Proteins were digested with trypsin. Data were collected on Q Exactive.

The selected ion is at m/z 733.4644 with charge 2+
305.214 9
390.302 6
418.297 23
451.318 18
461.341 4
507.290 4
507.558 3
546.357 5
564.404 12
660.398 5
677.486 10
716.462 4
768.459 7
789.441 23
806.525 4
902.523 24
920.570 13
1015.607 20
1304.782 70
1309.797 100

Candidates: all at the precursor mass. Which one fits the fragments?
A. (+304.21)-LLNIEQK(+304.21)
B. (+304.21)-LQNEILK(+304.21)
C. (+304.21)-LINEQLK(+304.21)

Pick B, (+304.21)-LQNEILK(+304.21).

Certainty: almost certain, 99%
Assigned peaks: 305.214 = cleaved tag; 390.302 = a1; 418.297 = b1; 451.318 = y1; 546.357 = b2; 564.404 = y2; 660.398 = b3; 677.486 = y3; 789.441 = b4; 806.525 = y4; 902.523 = b5; 920.570 = y5; 1015.607 = b6